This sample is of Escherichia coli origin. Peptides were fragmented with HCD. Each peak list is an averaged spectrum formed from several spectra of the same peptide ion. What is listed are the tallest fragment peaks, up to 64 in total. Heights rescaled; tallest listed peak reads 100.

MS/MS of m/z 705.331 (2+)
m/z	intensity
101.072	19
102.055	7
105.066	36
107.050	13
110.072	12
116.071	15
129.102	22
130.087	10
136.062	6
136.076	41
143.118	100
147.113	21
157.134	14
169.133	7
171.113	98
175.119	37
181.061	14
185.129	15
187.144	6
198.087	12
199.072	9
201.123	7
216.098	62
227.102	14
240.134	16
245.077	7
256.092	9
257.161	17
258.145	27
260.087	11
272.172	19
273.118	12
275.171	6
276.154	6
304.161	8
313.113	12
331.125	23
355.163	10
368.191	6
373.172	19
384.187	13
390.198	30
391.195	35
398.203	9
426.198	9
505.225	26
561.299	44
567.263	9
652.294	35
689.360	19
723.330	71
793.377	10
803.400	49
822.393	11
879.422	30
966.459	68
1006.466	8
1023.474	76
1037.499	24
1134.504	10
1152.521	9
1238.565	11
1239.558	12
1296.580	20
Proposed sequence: GLSQ[Deamidated]GSGVAFDNEK (confidence 99%)
Modified residues: deamidation on Q4; Share of listed intensity explained: 52%; Cleavages seen: 12 of 13; Taxon: Escherichia coli; Order not fixed by the main ion series: G1-L2
Annotated peaks: 147.113 y1; 276.154 y2; 390.198 y3; 505.225 y4; 652.294 y5; 723.330 y6; 822.393 y7; 879.422 y8; 966.459 y9; 1023.474 y10; 1152.521 y11; 1239.558 y12; 171.113 b2; 258.145 b3; 1134.504 b12; 129.102 y1-H2O; 130.087 y1-NH3; 373.172 y3-NH3; 240.134 b3-H2O; 426.198 b5-H2O; 143.118 a2; 201.123 int LS; 331.125 int Q[Deamidated]GSG; 102.055 E immonium